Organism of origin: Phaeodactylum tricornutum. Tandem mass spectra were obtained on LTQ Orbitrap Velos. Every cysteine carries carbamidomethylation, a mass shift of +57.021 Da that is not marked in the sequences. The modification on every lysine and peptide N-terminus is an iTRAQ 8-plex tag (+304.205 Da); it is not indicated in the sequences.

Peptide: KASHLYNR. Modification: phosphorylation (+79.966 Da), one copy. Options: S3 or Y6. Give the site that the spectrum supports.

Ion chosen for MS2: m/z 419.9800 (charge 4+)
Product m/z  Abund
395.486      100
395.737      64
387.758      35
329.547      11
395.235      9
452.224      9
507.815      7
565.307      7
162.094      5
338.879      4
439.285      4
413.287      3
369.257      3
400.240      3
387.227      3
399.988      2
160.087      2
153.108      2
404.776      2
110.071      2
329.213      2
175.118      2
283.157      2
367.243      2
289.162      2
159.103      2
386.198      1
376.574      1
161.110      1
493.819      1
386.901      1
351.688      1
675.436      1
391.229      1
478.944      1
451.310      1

On the basis of y4++ at 283.157, y3 at 452.224 and y4 at 565.307, the site that fits is S3, not Y6. The site turns out to be S3: KAS(ph)HLYNR.

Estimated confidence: near certain
Labelled peaks:
mz,ion
110.07,imm H
175.12,y1
283.16,y4++
289.16,y2
351.69,y5++
369.26,b1++
386.20,y6-H3PO4++
395.49,p-H3PO4++++
395.74,p-H3PO4++++ iso1
404.78,b2++
439.29,b3-H3PO4++
452.22,y3
507.82,b4-H3PO4++
565.31,y4